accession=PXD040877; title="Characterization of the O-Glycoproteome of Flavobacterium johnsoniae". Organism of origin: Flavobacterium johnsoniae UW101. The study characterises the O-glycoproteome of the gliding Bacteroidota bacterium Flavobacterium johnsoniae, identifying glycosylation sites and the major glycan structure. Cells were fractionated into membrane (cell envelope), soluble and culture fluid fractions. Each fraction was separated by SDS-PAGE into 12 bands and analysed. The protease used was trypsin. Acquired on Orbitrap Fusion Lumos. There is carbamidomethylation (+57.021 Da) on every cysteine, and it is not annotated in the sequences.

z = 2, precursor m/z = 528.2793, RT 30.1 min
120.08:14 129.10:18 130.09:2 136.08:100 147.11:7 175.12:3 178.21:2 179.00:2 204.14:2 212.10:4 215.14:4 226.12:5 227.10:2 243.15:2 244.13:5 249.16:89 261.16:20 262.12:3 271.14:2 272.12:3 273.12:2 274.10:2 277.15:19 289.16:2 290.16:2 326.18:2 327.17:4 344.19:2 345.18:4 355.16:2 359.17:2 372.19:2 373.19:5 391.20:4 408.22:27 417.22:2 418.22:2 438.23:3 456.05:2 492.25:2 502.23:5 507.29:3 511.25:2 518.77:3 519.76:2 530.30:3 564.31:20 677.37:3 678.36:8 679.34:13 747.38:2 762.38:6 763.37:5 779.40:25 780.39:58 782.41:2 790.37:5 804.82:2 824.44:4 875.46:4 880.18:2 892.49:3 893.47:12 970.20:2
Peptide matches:
1. YLTNGVFNK - confident
PTMs: none | Formula: C49H74N12O14 | Calculated monoisotopic mass: 1054.5447 Da | Precursor error: -0.7 ppm | Share of listed intensity explained: 69% | Bond coverage: 8 of 8 | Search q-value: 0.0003 | From protein: Chitinase ChiA (chiA, A5FB63) | Residues: 1196-1204 | Residues the ladder does not order: none
Assignments: 136.08 [imm. Y], 249.16 [a2], 408.22 [y3], 779.40 [y7], 564.31 [y5], 261.16 [y2], 277.15 [b2], 129.10 [y1-H2O], 120.08 [imm. F], 678.36 [y6], 147.11 [y1], 762.38 [y7-NH3], 244.13 [y2-NH3], 875.46 [y8-NH3], 391.20 [y3-NH3], 215.14 [int LT], 262.12 [int FN], 892.49 [y8], 507.29 [y4], 438.23 [y8-NH3++], 273.12 [int TNG], 492.25 [b4], 271.14 [int NGV], 130.09 [y1-NH3], 372.19 [int TNGV], 243.15 [y2-H2O], 519.76 [precursor-NH3++]